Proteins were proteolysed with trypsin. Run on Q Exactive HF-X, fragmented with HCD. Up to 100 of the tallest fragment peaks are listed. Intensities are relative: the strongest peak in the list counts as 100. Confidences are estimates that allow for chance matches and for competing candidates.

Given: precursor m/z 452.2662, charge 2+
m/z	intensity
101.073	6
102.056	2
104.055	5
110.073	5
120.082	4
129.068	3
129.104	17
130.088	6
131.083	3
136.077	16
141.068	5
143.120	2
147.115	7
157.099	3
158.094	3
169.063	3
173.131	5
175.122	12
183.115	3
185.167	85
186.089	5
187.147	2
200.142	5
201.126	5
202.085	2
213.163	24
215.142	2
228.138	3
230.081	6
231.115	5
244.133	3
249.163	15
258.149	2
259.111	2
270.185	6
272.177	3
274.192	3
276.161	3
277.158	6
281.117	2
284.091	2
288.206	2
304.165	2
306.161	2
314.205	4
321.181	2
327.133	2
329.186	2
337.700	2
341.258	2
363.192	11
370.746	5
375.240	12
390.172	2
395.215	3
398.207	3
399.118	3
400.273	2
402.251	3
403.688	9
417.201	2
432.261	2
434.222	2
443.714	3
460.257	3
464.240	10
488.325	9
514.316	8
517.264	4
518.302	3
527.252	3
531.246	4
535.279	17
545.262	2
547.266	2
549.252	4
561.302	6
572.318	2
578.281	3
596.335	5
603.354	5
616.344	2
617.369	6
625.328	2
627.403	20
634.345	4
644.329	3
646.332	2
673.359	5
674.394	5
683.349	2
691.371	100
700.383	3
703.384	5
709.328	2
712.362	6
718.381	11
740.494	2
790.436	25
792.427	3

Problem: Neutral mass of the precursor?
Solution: By the relation M = (m/z − 1.00728) × 2, M is 902.518 Da.

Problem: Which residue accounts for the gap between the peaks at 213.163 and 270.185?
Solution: Gap 57.022: glycine (G), residue mass 57.021.

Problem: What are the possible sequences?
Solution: IVGVATSEK - very high

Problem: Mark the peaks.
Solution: 102.056 = imm(E), 129.104 = y1-H2O, 130.088 = y1-NH3, 147.115 = y1, 157.099 = internal VG, 185.167 = a2, 213.163 = b2, 228.138 = internal GVA, 258.149 = y2-H2O, 270.185 = b3, 276.161 = y2, 329.186 = internal GVAT, 363.192 = y3, 464.240 = y4, 517.264 = y5-H2O, 535.279 = y5, 616.344 = y6-H2O, 634.345 = y6, 673.359 = y7-H2O, 691.371 = y7, 790.436 = y8
Likely co-fragmented peptide: ANDDITVR, 2+, precursor 452.24. Ions: 175.122 = y1, 186.089 = b2, 274.192 = y2, 375.240 = y3, 488.325 = y4, 603.354 = y5, 718.381 = y6